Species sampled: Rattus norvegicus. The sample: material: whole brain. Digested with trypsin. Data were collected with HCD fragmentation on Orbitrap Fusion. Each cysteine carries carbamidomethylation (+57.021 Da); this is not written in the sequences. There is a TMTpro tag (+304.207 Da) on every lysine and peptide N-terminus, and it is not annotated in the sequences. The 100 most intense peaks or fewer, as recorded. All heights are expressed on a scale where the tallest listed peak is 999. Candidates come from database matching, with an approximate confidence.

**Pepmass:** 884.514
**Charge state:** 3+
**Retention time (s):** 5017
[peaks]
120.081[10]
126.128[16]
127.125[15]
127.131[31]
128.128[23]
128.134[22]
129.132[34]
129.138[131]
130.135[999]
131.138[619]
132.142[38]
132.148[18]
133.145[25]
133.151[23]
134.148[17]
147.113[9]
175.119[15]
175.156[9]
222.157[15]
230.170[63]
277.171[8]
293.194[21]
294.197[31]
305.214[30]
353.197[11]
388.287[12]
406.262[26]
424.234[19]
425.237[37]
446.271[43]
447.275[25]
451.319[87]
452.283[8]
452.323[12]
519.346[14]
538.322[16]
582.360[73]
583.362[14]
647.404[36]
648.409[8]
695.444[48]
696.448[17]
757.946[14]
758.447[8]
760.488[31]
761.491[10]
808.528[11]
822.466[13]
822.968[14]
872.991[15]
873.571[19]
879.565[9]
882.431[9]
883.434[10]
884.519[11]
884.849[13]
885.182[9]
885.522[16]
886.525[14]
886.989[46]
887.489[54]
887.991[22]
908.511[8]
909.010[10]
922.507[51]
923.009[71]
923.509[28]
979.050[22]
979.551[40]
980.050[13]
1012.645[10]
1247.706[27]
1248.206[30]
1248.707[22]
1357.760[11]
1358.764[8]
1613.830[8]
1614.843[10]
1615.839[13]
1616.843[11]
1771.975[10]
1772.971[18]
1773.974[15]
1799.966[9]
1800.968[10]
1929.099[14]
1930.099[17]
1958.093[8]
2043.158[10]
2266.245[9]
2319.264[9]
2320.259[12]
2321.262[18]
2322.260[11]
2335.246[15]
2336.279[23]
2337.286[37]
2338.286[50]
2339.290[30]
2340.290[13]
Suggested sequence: TLQILRENLEEEAIIMK
ID confidence: very strong, 99%
Modifications: only the fixed ones
Molecular formula: C105[13C]14H205N25[15N]4O35S
Backbone bonds with an ion: 12 of 16
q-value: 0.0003
Observed mass: 2650.520 Da
Peak annotations: reporter ion (126.128) | reporter ion (127.125) | reporter ion (127.131) | reporter ion (128.128) | reporter ion (128.134) | reporter ion (129.132) | reporter ion (129.138) | reporter ion (130.135) | reporter ion (131.138) | reporter ion (132.142) | reporter ion (132.148) | reporter ion (133.145) | reporter ion (133.151) | reporter ion (134.148) | tag ion (305.214) | b1 (406.262) | y1 (451.319) | y1 M+1 (452.323) | b2 (519.346) | y2 (582.360) | y2 M+1 (583.362) | b3 (647.404) | b3 M+1 (648.409) | y3 (695.444) | y3 M+1 (696.448) | b10++ (757.946) | b10++ M+1 (758.447) | b4 (760.488) | b4 M+1 (761.491) | y4 (808.528) | b11++ (822.466) | b11++ M+1 (822.968) | b5 (873.571) | y5 (879.565) | precursor+++ (884.519) | precursor+++ M+1 (884.849) | precursor+++ M+2 (885.182) | precursor+++ M+3 (885.522) | b12++ (886.989) | b12++ M+1 (887.489) | b12++ M+2 (887.991) | b13++ (922.507) | b13++ M+1 (923.009) | b13++ M+2 (923.509) | b14++ (979.050) | b14++ M+1 (979.551) | b14++ M+2 (980.050) | b6-NH3 (1012.645) | b12 (1772.971) | b12 M+1 (1773.974)